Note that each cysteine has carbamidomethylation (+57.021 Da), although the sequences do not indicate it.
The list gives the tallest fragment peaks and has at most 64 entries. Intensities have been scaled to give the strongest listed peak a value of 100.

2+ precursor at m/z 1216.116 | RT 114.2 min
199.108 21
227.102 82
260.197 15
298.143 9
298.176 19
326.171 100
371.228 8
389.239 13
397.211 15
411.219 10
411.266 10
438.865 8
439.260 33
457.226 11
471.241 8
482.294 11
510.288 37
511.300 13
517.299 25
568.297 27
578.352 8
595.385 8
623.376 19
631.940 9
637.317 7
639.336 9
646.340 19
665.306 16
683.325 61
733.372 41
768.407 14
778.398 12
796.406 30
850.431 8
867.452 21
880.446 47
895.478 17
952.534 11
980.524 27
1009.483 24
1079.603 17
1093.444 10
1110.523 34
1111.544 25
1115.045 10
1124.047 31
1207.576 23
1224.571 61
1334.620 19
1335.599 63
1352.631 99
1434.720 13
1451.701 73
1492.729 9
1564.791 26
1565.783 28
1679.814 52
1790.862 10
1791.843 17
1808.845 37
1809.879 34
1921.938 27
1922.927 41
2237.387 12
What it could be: {"LAPEVLEDLVQNTEFSEQELK": "99%"}
PTMs: none | Chemical formula: C107H171N25O39 | Share of listed intensity explained: 78% | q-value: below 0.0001 | Protein match: Hippocalcin-like protein 4 (Hpcal4, Q8BGZ1) | Protein positions: 8-28
Assigned peaks:
- 326.171: int PEV
- 1352.631: y11
- 227.102: int PE
- 1451.701: y12
- 1335.599: y11-NH3
- 1224.571: y10
- 683.325: int PEVLED
- 1679.814: y14
- 880.446: y7
- 1922.927: y16 isotope
- 733.372: y6
- 1808.845: y15
- 510.288: b5
- 1110.523: y9
- 1124.047: y19(2+)
- 1565.783: y13 isotope
- 980.524: b9
- 568.297: int PEVLE
- 1921.938: y16
- 1564.791: y13
- 517.299: y4
- 1009.483: y8
- 199.108: int PE-CO
- 867.452: b8
- 646.340: y5
- 1334.620: y11-H2O
- 623.376: b6
- 1791.843: y15-NH3
- 1079.603: b10
- 260.197: y2
- 397.211: int APEV
- 389.239: y3
- 482.294: a5
- 952.534: a9
- 457.226: int VLED
- 1790.862: y15-H2O
- 411.219: b4
- 1115.045: y19-H2O(2+)
- 371.228: y3-H2O

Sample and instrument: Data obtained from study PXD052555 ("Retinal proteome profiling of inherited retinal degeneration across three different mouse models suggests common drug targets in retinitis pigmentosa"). Source species: Mus musculus. Sample conditions: material: retina; genotype: Pde6b rd10 homozygous; health: retinitis pigmentosa model; time: postnatal day 38; setting: dark rearing to postnatal day 28, then cyclic light rearing for 9 days; sex: female. The proteins underwent trypsin digestion. Instrument used: Q Exactive. Fragmentation used: HCD.